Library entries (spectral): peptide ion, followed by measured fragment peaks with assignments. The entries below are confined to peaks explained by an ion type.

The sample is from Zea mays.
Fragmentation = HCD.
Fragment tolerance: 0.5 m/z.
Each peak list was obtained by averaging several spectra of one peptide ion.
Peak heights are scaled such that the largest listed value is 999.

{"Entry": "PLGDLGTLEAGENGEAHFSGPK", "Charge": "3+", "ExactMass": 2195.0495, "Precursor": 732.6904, "ions": [[183.19, 999, "a2"], [211.21, 336, "b2"], [240.14, 464, "a3"], [244.17, 297, "y2"], [301.20, 319, "y3"], [383.26, 915, "b4"], [388.28, 377, "y4"], [434.35, 530, "y13(3+)"], [522.42, 311, "y10(2+)"], [535.33, 501, "y5"], [672.42, 581, "y6"], [743.50, 610, "y7"], [896.55, 300, "b9"], [929.58, 564, "y9"], [930.53, 344, "y9 isotope"], [1043.56, 655, "y10"], [1044.61, 321, "y10 isotope"], [1229.67, 799, "y12"], [1300.66, 600, "y13"], [1301.61, 351, "y13 isotope"]]}
Match probability: 99%

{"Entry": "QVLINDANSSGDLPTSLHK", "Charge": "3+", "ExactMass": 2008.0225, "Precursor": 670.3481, "ions": [[210.20, 91, "b2-H2O"], [324.26, 128, "b3-NH3"], [567.41, 49, "y5-H2O"], [585.46, 115, "y5"], [665.45, 250, "b6-H2O or y6-NH3"], [682.50, 999, "y6"], [795.58, 287, "y7"], [796.57, 100, "y7 isotope"], [840.52, 45, "a8"], [891.70, 62, "y17(2+)"], [910.63, 97, "y8"], [1054.61, 250, "y10"], [1141.65, 198, "y11"], [1255.65, 127, "y12"]]}
Match probability: 99%

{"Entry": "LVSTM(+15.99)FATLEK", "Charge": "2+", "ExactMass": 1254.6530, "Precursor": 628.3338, "ions": [[120.12, 279, "imm(F)"], [129.11, 192, "y1-H2O"], [147.07, 163, "y1"], [185.06, 999, "a2"], [213.11, 279, "b2"], [276.04, 114, "y2"], [389.15, 121, "y3"], [490.26, 191, "y4"], [572.24, 339, "y10(2+)"], [619.47, 142, "precursor-H2O(2+)"], [708.36, 225, "y6"], [709.41, 114, "y6 isotope"], [1043.46, 336, "y9"], [1044.43, 270, "y9 isotope"]]}
Match probability: 99%